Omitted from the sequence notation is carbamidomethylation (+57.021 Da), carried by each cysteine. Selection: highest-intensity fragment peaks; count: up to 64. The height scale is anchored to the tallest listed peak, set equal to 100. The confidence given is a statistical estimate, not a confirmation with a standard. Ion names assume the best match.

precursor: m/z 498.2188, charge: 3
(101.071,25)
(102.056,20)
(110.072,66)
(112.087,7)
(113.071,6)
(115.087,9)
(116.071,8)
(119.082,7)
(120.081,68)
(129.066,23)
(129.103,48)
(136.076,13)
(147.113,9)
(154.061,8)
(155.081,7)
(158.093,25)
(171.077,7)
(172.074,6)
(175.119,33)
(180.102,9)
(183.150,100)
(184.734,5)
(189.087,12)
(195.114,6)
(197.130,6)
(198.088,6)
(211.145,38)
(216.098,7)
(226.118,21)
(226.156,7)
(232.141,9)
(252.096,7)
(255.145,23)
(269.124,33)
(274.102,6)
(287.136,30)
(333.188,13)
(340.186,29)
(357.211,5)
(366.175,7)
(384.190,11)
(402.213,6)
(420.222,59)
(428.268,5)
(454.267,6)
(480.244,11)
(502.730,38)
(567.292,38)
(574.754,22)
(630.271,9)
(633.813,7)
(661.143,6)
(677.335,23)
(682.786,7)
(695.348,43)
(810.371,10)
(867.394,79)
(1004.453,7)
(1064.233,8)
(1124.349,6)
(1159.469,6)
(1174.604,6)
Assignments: 175.119 -> y1 +R, 232.141 -> y2 +G, 333.188 -> y3 +T, 420.222 -> y4 +S, 567.292 -> y5 +F, 695.348 -> y7 +GA, 810.371 -> y8 +D, 867.394 -> y9 +G, 1004.453 -> y10 +H, 502.730 -> y10²⁺, 574.754 -> y12²⁺ +GS, 129.066 -> b2 +AG, 216.098 -> b3 +S, 158.093 -> y1-NH3, 402.213 -> y4-H2O, 677.335 -> y7-H2O, 630.271 -> y13-H2O²⁺, 198.088 -> b3-H2O, 101.071 -> a2, 171.077 -> int(ST-H2O), 189.087 -> int(ST), 274.102 -> int(GSE), 102.056 -> Imm-E, 110.072 -> Imm-H, 112.087 -> Imm-R-NH3, 120.081 -> Imm-F
Top candidate: AGSEGSHGDGAFSTGR (confidence 99%)
PTMs: none
Chemical formula: C59H89N21O25
Monoisotopic mass: 1491.6338 Da
Error: +0.5 ppm
Backbone bonds with an ion: 12 of 15
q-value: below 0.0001
Species: Neurospora crassa
Order taken from the database: A1-G2, G5-S6, G10-A11

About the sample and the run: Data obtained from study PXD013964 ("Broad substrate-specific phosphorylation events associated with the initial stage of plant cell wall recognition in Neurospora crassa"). Sample source (organism): Neurospora crassa. Conditions of this sample: strain: FGSC 2489; genotype: wild type; medium: Vogel's salts, pre-grown on 2% sucrose; treatment: D-xylose; dose: 2 mM; time: 2 minute. The digestion used trypsin. Instrument used: Q Exactive.